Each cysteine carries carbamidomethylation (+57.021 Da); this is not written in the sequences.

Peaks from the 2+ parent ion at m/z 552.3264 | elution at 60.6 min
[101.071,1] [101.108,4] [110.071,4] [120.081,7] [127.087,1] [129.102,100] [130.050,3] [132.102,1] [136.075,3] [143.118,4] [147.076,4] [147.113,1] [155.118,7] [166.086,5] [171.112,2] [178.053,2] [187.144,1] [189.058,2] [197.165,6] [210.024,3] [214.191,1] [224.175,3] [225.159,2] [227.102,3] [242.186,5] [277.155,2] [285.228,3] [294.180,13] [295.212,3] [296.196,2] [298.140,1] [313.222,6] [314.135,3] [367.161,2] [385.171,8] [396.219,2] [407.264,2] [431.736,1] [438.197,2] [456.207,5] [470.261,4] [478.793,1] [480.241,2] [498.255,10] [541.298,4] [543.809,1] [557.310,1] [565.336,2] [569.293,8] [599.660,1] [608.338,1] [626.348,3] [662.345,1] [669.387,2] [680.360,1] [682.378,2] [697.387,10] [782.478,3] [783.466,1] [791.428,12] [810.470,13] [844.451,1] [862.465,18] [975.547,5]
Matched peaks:
| m/z | ion |
|---|---|
| 101.108 | a1 |
| 120.081 | immonium F |
| 166.086 | y1 |
| 214.191 | a2 |
| 224.175 | b2-H2O |
| 225.159 | b2-NH3 |
| 242.186 | b2 |
| 277.155 | y2-NH3 |
| 285.228 | a3 |
| 294.180 | y2 |
| 295.212 | b3-H2O |
| 296.196 | b3-NH3 |
| 298.140 | int(APE) |
| 313.222 | b3 |
| 314.135 | int(PES) |
| 385.171 | int(APES) |
| 396.219 | y7++ |
| 407.264 | y3 |
| 431.736 | y8++ |
| 498.255 | int(PESAI) |
| 543.809 | precursor-NH3++ |
| 565.336 | y5 |
| 608.338 | b6-H2O |
| 626.348 | b6 |
| 669.387 | a7 |
| 680.360 | b7-NH3 |
| 697.387 | b7 |
| 782.478 | a8 |
| 791.428 | y7 |
| 810.470 | b8 |
| 844.451 | y8-H2O |
| 862.465 | y8 |
| 975.547 | y9 |
Proposed peptide: KIAPESAIKF (0.99)
Formula: C52H86N12O14 | Theoretical neutral mass: 1102.6386 Da | Precursor error: -0.4 ppm | Matched intensity: 46% | Bond coverage: 8 of 9 | Observed mass: 1102.638 Da

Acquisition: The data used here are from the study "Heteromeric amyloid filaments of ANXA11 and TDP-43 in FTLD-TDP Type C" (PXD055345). The biological source of the sample is Homo sapiens. The sample: material: prefrontal cortex, sarkosyl-insoluble filament extract; clinical group: FTLD-TDP type C; extract: sarkosyl-insoluble, chymotrypsin digest; fraction: 4. The digest was prepared with chymotrypsin. For these measurements the instrument was Q Exactive Plus and fragmentation was done by HCD.